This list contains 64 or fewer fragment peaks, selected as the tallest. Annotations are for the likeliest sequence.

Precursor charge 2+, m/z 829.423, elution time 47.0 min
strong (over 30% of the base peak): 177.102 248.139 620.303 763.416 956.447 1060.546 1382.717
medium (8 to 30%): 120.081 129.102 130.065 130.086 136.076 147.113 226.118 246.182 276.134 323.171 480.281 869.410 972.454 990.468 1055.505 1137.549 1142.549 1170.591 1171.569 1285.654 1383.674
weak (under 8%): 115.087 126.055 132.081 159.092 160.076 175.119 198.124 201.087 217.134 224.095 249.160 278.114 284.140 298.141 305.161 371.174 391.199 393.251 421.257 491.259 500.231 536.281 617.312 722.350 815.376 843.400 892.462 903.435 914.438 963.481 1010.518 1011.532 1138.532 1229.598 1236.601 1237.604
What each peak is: 147.11 -> y1 +K, 246.18 -> y2 +V, 393.25 -> y3 +F, 480.28 -> y4 +S, 763.42 -> y6 +PW, 892.46 -> y7 +E, 963.48 -> y8 +A, 1060.55 -> y9 +P, 1285.65 -> y11 +PQ, 1382.72 -> y12 +P, 276.13 -> b2 +(+57.02)-FA, 129.10 -> y1-H2O, 130.09 -> y1-NH3, 1170.59 -> y10-H2O, 1171.57 -> y10-NH3, 177.10 -> a1, 248.14 -> a2, 198.12 -> internal-PQ-CO, 201.09 -> internal-AE, 226.12 -> internal-PQ, 284.14 -> internal-PW, 298.14 -> internal-PAE, 323.17 -> internal-PPQ, 371.17 -> internal-PWS, 491.26 -> internal-PPQPA, 617.31 -> internal-PWSFV, 620.30 -> internal-PPQPAE, 120.08 -> immonium F, 159.09 -> immonium W
Peptide candidates:
* (+57.02)-FAPPQPAEPWSFVK 0.70

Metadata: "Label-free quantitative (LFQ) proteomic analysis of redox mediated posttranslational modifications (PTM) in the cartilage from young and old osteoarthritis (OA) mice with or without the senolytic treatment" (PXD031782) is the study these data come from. Sample origin: Mus musculus. Experimental condition: strain: C57BL/6; material: knee joint cartilage; health: osteoarthritis (anterior cruciate ligament transection). The digesting enzyme was trypsin. Measured on Q Exactive HF.